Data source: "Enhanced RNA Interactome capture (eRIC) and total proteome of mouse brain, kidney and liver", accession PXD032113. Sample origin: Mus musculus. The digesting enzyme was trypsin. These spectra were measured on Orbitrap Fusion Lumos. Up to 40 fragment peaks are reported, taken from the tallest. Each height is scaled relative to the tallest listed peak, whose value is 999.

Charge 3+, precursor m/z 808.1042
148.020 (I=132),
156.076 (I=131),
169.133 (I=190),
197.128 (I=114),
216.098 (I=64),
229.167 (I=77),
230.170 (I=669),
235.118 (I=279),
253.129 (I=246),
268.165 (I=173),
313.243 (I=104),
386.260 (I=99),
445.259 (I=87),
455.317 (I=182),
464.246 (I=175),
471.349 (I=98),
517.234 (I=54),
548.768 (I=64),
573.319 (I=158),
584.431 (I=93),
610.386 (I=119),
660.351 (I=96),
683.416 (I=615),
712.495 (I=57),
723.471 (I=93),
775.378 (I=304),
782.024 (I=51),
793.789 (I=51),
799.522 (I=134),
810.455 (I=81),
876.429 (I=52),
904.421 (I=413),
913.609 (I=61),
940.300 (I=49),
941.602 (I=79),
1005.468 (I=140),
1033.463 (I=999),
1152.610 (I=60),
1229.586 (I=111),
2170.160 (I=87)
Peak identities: y1 +H 156.08, y2 +P 253.13, y3 +K[TMT6plex] 610.39, y4 +L 723.47, b2 +[TMT6plex]-SQ 445.26, b3 +Q 573.32, b4 +S 660.35, b5 +D 775.38, b6 +E 904.42, b7 +E 1033.46, b9 +PV 1229.59, b16 2170.16, y2-H2O 235.12, a6 876.43, a7 1005.47, internal PV-CO 169.13, internal PV 197.13, internal QS 216.10, internal PVA 268.17, internal K[TMT6plex]P 455.32, internal LK[TMT6plex] 471.35, internal LLK[TMT6plex] 584.43, internal QLLK[TMT6plex] 712.50, tag ion 230.17
Peptide call: [TMT6plex]-SQQSDEEPVAASQLLK[TMT6plex]PH
Confidence: 0.99
Other possibilities: none in contention
Elemental formula: C99[13C]8H174N26[15N]2O35 | Calculated mass: 2421.2905 Da | Protein's organism: Mus musculus | Cleavage: one end was not made by the enzyme